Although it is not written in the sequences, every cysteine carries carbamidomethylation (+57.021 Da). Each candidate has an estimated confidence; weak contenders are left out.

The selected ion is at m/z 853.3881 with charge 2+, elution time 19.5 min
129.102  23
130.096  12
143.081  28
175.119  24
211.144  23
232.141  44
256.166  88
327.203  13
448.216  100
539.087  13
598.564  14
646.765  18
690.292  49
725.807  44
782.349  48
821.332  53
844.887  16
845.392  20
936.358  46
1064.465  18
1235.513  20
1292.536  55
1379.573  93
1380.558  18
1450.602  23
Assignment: AALASGGNKDEEDSEGR
Match confidence: 99%
Mods: none
Chemical formula: C66H108N22O31
Error: +3.8 ppm
Backbone bonds with an ion: 11 of 16
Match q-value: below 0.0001
Fragment ions: b2 (143.081), y1 (175.119), y2 (232.141), b3 (256.166), b4 (327.203), y4 (448.216), y12(2+) (646.765), y13(2+) (690.292), y14(2+) (725.807), y15(2+) (782.349), y7 (821.332), y8 (936.358), y9 (1064.465), y11 (1235.513), y12 (1292.536), y13 (1379.573), y14 (1450.602)

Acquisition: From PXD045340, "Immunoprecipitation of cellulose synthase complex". The biological source of the sample is Arabidopsis thaliana. The study looks for proteins that interact with the cellulose synthase complex in Arabidopsis. It uses GFP-Trap co-immunoprecipitation from seedlings expressing YFP-CESA6 as bait, with a plasma membrane marker, LTi6b-GFP, as the control, followed by LC-MS/MS. The peptides result from digestion with trypsin. Instrument and fragmentation method: Q Exactive, HCD.